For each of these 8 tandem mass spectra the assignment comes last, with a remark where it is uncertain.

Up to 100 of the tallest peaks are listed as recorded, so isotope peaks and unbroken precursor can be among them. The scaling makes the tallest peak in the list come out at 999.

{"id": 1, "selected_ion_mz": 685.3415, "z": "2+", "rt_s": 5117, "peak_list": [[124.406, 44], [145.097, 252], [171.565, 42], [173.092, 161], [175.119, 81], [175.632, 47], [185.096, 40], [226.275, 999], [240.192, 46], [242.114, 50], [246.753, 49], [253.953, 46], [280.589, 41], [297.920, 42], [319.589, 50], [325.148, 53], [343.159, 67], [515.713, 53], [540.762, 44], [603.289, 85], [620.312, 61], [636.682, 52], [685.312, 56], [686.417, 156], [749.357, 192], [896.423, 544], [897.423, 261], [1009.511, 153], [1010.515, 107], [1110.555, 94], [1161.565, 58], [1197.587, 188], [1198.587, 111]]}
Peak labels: {"175.119": "y1", "620.312": "y4", "749.357": "y5", "896.423": "y6", "1009.511": "y7", "1110.555": "y8", "1197.587": "y9", "173.092": "b2", "603.289": "y4-NH3", "242.114": "b3-H2O", "343.159": "b4-H2O", "145.097": "a2", "897.423": "y6 isotope", "1010.515": "y7 isotope", "1198.587": "y9 isotope"}
Sequences that fit:
  TASTLFEW[Dioxidation]VQR | probable
PTMs: dioxidation on W8 | Elemental formula: C61H92N16O20 | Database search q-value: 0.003 | Measured neutral mass: 1368.668 Da

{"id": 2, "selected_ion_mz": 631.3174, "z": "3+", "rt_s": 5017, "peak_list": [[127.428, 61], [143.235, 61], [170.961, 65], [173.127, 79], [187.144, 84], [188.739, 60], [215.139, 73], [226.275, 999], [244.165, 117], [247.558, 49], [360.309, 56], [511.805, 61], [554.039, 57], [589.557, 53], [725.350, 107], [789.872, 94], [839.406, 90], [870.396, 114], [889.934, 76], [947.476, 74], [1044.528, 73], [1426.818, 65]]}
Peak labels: {"244.165": "y2", "947.476": "y8", "1044.528": "y9", "725.350": "y13 2+", "789.872": "y14 2+", "839.406": "y15 2+", "889.934": "y16 2+", "215.139": "b2", "187.144": "a2"}
Sequences that fit:
  LTVEGFSNPPLEEVNPK with a sodium ion in place of a proton (+21.982 Da) (unlocalised) | uncertain
Measured neutral mass: 1890.930 Da

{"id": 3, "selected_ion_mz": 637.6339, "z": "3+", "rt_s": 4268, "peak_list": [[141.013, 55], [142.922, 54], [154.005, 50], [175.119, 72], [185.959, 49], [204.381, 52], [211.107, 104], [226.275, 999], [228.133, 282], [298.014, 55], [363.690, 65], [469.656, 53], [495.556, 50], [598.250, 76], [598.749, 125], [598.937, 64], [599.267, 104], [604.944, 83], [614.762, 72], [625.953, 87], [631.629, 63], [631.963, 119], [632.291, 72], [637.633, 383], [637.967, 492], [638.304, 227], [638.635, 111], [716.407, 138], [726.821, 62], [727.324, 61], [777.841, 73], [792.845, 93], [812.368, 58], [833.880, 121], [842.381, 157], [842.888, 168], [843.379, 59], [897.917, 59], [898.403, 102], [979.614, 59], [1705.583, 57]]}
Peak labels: {"175.119": "y1", "716.407": "y6", "614.762": "y12 2+", "792.845": "y15 2+", "842.381": "y16 2+", "228.133": "b2", "726.821": "y14-NH3 2+", "211.107": "b2-NH3", "631.629": "parent-H2O 3+", "637.633": "parent 3+", "631.963": "parent-H2O 3+ isotope", "637.967": "parent 3+ isotope", "638.304": "parent 3+ 2nd isotope", "638.635": "parent 3+ 3rd isotope", "727.324": "y14-NH3 2+ isotope", "842.888": "y16 2+ isotope"}
Sequences that fit:
  VQVDQLSGASGDVLNNTR, carrying a calcium ion in place of two protons (+37.947 Da) at an undetermined site | uncertain
Measured neutral mass: 1909.880 Da

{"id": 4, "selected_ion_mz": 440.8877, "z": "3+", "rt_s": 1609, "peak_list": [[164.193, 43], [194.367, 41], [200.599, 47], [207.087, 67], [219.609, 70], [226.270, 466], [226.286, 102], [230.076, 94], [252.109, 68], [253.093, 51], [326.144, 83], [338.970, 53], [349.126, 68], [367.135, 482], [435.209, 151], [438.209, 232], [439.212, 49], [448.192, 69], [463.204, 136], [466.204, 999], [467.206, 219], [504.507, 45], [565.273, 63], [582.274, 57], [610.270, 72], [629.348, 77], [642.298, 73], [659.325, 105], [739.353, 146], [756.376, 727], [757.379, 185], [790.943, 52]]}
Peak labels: {"659.325": "y5", "756.376": "y6", "252.109": "b2", "367.135": "b3", "466.204": "b4", "565.273": "b5", "642.298": "y5-NH3", "739.353": "y6-NH3", "349.126": "b3-H2O", "448.192": "b4-H2O", "438.209": "a4", "435.209": "parent-NH3 3+", "230.076": "int(NN[Deamidated])", "326.144": "int(PNN)", "463.204": "int(PNNH)", "610.270": "int(PNNHF)", "439.212": "a4 isotope", "467.206": "b4 isotope", "757.379": "y6 isotope"}
Sequences that fit:
  HNN[Deamidated]VVPNNHFK | uncertain
  HN[Deamidated]NVVPNNHFK | uncertain
The fragments leave the site open.
Protein: 60S ribosomal protein L13 (CHLRE_14g630100v5, A8IUV7) | Measured neutral mass: 1319.641 Da

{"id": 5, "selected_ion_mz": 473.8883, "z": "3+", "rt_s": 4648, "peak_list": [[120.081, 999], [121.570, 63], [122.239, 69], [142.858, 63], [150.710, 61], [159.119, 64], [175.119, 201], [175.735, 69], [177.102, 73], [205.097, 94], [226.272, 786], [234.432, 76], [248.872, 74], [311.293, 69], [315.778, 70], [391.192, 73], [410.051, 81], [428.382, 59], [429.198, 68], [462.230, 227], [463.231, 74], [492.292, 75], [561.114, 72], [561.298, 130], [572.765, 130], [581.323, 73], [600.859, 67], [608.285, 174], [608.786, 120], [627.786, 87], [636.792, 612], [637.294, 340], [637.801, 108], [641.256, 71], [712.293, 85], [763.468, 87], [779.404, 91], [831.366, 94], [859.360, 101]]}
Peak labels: {"175.119": "y1", "391.192": "y3", "462.230": "y4", "561.298": "y5", "779.404": "y7", "572.765": "y10 2+", "608.285": "y11 2+", "636.792": "y12 2+", "205.097": "b2", "641.256": "b6", "712.293": "b7", "859.360": "b8", "627.786": "y12-H2O 2+", "177.102": "a2", "831.366": "a8", "120.081": "imm(F)", "463.231": "y4 isotope", "608.786": "y11 2+ isotope", "637.294": "y12 2+ isotope", "637.801": "y12 2+ 2nd isotope"}
Sequences that fit:
  FGAVEDAFVATDR plus a sodium ion in place of a proton (+21.982 Da), site not determined | probable
Protein: RRM domain-containing protein (CHLRE_09g392350v5, A0A2K3DDE6) | Measured neutral mass: 1418.643 Da

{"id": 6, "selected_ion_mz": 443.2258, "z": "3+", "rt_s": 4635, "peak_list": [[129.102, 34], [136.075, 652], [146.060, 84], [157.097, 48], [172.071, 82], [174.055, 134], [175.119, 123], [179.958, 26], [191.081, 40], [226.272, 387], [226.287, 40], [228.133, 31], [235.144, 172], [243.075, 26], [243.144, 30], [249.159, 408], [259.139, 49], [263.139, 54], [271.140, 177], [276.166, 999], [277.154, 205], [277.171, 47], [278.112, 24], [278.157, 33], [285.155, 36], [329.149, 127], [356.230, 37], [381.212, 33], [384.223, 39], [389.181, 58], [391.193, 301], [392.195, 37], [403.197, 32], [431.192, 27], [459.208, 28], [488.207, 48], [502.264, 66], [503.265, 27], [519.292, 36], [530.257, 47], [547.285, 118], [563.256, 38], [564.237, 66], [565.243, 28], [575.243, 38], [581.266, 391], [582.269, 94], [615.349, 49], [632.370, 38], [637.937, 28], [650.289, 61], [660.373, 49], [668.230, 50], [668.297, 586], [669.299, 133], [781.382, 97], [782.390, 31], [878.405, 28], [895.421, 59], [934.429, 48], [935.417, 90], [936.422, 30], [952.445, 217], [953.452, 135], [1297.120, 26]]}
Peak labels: {"175.119": "y1", "276.166": "y2", "391.193": "y3", "581.266": "y4", "668.297": "y5", "781.382": "y6", "895.421": "y7", "952.445": "y8", "277.154": "b2", "547.285": "b5", "660.373": "b6", "563.256": "y4-H2O", "564.237": "y4-NH3", "650.289": "y5-H2O", "878.405": "y7-NH3", "934.429": "y8-H2O", "935.417": "y8-NH3", "530.257": "b5-NH3", "249.159": "a2", "519.292": "a5", "129.102": "int(VG-CO)", "157.097": "int(VG)", "172.071": "int(GN)", "228.133": "int(NL)", "235.144": "int(YV-CO)", "263.139": "int(YV)", "271.140": "int(VGN)", "278.112": "int(SW[Trp->Kynurenin])", "285.155": "int(GNL)", "384.223": "int(VGNL)", "136.075": "imm(Y)", "277.171": "y2 isotope", "278.157": "b2 isotope", "392.195": "y3 isotope", "565.243": "y4-NH3 isotope", "582.269": "y4 isotope", "669.299": "y5 isotope", "782.390": "y6 isotope", "936.422": "y8-NH3 isotope", "953.452": "y8 isotope"}
Sequences that fit:
  LYVGNLSW[Trp->Kynurenin]DTR | probable
PTMs: oxidation to kynurenine on W8 | Elemental formula: C59H90N16O19 | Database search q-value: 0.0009 | Protein: RRM domain-containing protein (CHLRE_09g392350v5, A0A2K3DDE6) | Measured neutral mass: 1326.656 Da

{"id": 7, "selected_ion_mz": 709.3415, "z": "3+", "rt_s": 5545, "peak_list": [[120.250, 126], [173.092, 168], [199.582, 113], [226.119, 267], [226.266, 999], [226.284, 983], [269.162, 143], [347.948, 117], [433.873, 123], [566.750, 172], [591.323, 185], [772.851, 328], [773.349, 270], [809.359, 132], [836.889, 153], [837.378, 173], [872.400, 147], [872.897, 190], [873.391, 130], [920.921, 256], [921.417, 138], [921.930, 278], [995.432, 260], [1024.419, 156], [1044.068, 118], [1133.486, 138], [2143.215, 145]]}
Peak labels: {"591.323": "y5", "809.359": "y7", "995.432": "y8", "566.750": "y9 2+", "772.851": "y13 2+", "836.889": "y15 2+", "872.400": "y16 2+", "920.921": "y17 2+", "173.092": "b2", "226.119": "int(PAG)", "773.349": "y13 2+ isotope", "872.897": "y16 2+ isotope", "873.391": "y16 2+ 2nd isotope", "921.417": "y17 2+ isotope"}
Sequences that fit:
  TALPAGAPESVHWCDFPATR | probable
PTMs: none | Elemental formula: C95H140N26O28S | Protein: isoleucine--tRNA ligase (CHLRE_16g651750v5, A8J9F3) | Measured neutral mass: 2125.003 Da

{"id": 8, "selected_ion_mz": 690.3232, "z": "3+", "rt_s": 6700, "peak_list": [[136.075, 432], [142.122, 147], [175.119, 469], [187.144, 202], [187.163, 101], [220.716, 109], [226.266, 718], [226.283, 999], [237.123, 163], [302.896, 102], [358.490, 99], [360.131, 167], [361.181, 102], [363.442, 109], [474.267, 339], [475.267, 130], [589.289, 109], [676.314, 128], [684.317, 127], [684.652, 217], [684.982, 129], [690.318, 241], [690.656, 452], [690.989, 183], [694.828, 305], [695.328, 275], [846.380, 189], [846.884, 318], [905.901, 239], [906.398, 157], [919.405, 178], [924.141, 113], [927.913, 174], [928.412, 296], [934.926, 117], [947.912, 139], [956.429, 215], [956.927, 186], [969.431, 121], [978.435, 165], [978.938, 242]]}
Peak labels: {"175.119": "y1", "361.181": "y3", "474.267": "y4", "589.289": "y5", "846.380": "y14 2+", "927.913": "y15 2+", "978.435": "y16 2+", "919.405": "y15-NH3 2+", "969.431": "y16-H2O 2+", "187.144": "a2", "684.317": "parent-H2O 3+", "684.652": "parent-NH3 3+", "690.318": "parent 3+", "136.075": "imm(Y)", "475.267": "y4 isotope", "684.982": "parent-NH3 3+ isotope", "690.656": "parent 3+ isotope", "690.989": "parent 3+ 2nd isotope", "846.884": "y14 2+ isotope", "928.412": "y15 2+ isotope", "978.938": "y16 2+ isotope"}
Sequences that fit:
  LTYTSDYFPQLLDLGER and a calcium ion in place of two protons (+37.947 Da), position not fixed by the fragments | uncertain
Measured neutral mass: 2067.948 Da

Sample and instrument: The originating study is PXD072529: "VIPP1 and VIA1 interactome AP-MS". Species listed for the study: Synechocystis sp. PCC 6803 and Chlamydomonas reinhardtii. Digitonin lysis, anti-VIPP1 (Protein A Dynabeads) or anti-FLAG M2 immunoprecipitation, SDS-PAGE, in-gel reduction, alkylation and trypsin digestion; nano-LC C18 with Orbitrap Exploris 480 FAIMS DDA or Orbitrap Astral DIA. Conditions of this sample: extract: co-immunoprecipitation eluate, in-gel trypsin digest. Enzyme: trypsin. Fragmentation by HCD.